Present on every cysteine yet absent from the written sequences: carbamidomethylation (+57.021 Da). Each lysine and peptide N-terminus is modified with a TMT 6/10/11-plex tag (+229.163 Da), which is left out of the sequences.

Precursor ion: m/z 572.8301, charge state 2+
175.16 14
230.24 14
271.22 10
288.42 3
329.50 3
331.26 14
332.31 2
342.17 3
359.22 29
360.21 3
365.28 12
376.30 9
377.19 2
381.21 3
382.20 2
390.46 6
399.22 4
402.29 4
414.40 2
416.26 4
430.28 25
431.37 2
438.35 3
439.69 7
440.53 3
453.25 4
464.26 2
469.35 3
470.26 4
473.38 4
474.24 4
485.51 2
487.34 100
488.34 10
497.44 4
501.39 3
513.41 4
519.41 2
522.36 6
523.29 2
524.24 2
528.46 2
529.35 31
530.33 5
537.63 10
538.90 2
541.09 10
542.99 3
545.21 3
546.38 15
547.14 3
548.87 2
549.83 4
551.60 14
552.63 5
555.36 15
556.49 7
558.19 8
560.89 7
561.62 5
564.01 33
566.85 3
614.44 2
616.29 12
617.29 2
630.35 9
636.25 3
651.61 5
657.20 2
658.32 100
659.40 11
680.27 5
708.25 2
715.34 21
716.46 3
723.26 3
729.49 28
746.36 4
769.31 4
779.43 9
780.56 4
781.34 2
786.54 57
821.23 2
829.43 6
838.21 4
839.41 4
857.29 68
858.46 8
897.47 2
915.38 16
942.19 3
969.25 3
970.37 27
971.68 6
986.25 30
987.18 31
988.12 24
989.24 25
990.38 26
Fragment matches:
- y1, 175.16
- y4, 430.28
- y5, 529.35
- y6, 658.32
- y7, 786.54
- b2, 487.34
- b3, 616.29
- b4, 715.34
- y2-NH3, 271.22
- y3-NH3, 342.17
- b2-H2O, 469.35
- b2-NH3, 470.26
- b6-H2O, 839.41
- a1, 331.26
- a6, 829.43
- b1 or y3, 359.22
- p-H2O++, 564.01
- y4 13C, 431.37
- b2 13C, 488.34
- y5 13C, 530.33
- b3 13C, 617.29
- y6 13C, 659.40
- b4 13C, 716.46
Shortlist:
1. EQEVAALR 0.70
2. EQLEAGIR 0.20
3. EAVEAQIR 0.05
Different peptides fit this precursor.
Precursor neutral mass: 1143.646 Da

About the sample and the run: The sample was taken from Homo sapiens. The sample: run type: fraction series; material: hiPSC-derived pancreatic endocrine cells and adult pancreatic islets (mixed in TMT pool); extract: basic pH reversed-phase peptide fraction. Digest: trypsin. Acquisition: CID on Orbitrap Fusion. Low-resolution MS/MS; allow 0.5 m/z on fragment masses.